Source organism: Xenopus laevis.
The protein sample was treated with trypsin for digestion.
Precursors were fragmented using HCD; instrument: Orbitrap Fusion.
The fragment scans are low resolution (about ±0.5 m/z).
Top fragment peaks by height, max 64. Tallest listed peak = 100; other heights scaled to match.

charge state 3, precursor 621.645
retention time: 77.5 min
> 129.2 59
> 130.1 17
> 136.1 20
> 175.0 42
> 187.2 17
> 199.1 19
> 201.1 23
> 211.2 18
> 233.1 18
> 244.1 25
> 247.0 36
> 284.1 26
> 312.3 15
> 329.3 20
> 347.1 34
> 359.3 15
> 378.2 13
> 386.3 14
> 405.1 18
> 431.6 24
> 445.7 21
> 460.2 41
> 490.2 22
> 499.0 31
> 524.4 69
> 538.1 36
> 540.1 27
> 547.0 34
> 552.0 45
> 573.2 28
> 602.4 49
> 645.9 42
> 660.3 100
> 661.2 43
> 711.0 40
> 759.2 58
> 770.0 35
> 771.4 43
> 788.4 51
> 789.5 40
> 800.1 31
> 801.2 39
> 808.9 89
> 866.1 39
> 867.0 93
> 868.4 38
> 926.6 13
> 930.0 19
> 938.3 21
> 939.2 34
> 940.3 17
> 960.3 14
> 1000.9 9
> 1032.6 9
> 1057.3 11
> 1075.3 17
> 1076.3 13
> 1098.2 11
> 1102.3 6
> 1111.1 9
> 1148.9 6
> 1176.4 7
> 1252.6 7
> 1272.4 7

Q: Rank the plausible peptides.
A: MDTTFRDAHQSLLATR (prob. 0.99)

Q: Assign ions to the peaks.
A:
y(1)	175.0
b(2)	247.0
y(3)	347.1
b(9)^3+	359.3
y(4)	460.2
y(9)-NH3^2+ or y(9)-H2O^2+	490.2
y(9)^2+	499.0
b(9)^2+	538.1
y(5)	573.2
b(10)^2+	602.4
b(11)^2+	645.9
y(6)	660.3
y(6) 13C	661.2
b(13)^2+	759.2
y(7)	788.4
y(14)^2+	808.9
b(8)	938.3
b(9)	1075.3
b(9) 13C	1076.3
b(11)-H2O	1272.4